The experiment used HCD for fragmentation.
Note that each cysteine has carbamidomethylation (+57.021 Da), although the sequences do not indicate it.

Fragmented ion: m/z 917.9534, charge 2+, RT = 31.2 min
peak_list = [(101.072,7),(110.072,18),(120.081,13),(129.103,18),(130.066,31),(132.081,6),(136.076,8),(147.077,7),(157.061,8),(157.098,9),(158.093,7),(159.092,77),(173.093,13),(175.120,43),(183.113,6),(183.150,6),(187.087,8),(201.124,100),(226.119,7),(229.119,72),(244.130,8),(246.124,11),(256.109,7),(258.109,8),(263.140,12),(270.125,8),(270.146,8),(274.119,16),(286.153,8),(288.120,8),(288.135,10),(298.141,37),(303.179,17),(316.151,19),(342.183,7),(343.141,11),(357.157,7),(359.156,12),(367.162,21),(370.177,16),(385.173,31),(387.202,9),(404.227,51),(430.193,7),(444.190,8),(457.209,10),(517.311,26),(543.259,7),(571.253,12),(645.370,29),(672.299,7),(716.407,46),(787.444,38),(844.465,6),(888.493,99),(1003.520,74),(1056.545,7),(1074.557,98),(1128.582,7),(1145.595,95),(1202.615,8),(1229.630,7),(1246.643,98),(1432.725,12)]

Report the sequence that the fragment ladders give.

The 2+ precursor ion, m/z 917.9534, has neutral mass 1833.892 Da.

y ions in order from the C-terminus, measured from water plus a proton (19.018):
y1 175.120: +156.102 = R
y2 303.179: +128.059 = Q
y3 404.227: +101.048 = T
y4 517.311: +113.084 = L/I
y5 645.370: +128.059 = Q
y6 716.407: +71.037 = A
y7 787.444: +71.037 = A
y8 888.493: +101.049 = T
y9 1003.520: +115.027 = D
y10 1074.557: +71.037 = A
y11 1145.595: +71.038 = A
y12 1246.643: +101.048 = T
y13 1432.725: +186.082 = W
Last y ion to MH+: 402.17 = a stretch of undetermined residues

b fragments, read from the N-terminus, starting with one proton (1.007):
b2 229.119: +228.112 = tentatively D + L/I, or E + V, or M + P, order unknown
b3 316.151: +87.032 = S

b 316.151 plus y 1432.725 differs from the neutral mass plus two protons by 87.03 = S

Partial sequence: [228.112]SSWTAADTAAQLTQR. Mass does not tell L from I, so L stands for either.

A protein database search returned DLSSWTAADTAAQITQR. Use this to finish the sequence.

- DL: calculated 228.111, observed 228.112
The whole peptide comes to 1833.886 Da, against 1833.892 measured.

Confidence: 0.99
Ion assignments: {"imm Q": 101.07, "y1-NH3": 158.09, "imm W": 159.09, "int TA": 173.09, "y1": 175.12, "a2": 201.12, "int TAA-H2O": 226.12, "b2": 229.12, "int TAA": 244.13, "int SW-CO": 246.12, "int SW-H2O": 256.11, "int AAD": 258.11, "int WT-H2O": 270.13, "int SW": 274.12, "y2-NH3": 286.15, "int ADT": 288.12, "int WT": 288.14, "b3-H2O": 298.14, "y2": 303.18, "b3": 316.15, "int TAAD": 359.16, "b4-H2O": 385.17, "y3-NH3": 387.20, "y3": 404.23, "y4": 517.31, "b5-H2O": 571.25, "y5": 645.37, "b6-H2O": 672.30, "y6": 716.41, "y7": 787.44, "y8": 888.49, "y9": 1003.52, "y10-H2O": 1056.55, "y10": 1074.56, "y11": 1145.60, "y12": 1246.64, "y13": 1432.73}